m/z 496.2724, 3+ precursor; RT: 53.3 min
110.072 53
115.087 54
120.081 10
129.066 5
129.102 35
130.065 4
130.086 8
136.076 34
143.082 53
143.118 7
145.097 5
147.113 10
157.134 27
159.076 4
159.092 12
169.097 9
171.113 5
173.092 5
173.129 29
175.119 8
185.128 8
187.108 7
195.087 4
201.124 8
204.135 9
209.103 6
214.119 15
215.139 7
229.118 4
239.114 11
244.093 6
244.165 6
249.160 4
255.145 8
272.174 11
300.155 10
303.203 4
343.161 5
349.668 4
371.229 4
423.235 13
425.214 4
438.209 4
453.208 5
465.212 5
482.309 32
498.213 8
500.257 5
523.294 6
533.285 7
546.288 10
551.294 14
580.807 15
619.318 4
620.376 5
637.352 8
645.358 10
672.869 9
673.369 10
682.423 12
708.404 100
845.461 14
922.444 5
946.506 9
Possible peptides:
#1 AAALDVTHPEPLPR	99%
Modified residues: none
Explained intensity: 63%
Neutral mass: 1485.795 Da
Residues whose order the peaks leave open: P9-E10, P11-L12
What each peak is: y1 = 175.119 | y2 = 272.174 | y4 = 482.309 | y6 = 708.404 | y7 = 845.461 | y7^2 = 423.235 | y8 = 946.506 | y9^2 = 523.294 | y10^2 = 580.807 | y11^2 = 637.352 | y12^2 = 672.869 | b2 = 143.082 | b3 = 214.119 | y2-NH3 = 255.145 | a2 = 115.087 | internal AL-CO = 157.134 | internal VT-CO = 173.129 | internal AL = 185.128 | internal VT = 201.124 | internal LD = 229.118 | internal TH = 239.114 | internal ALD = 300.155 | internal DVTH = 453.208 | internal THPE = 465.212 | Imm-H = 110.072 | y12^2 isotope = 673.369

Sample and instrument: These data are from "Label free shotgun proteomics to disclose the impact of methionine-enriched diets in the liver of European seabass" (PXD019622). Organism: Dicentrarchus labrax. Conditions of this sample: material: liver; time: 85 days of feeding. The proteins were cleaved with trypsin. Which instrument? Q Exactive.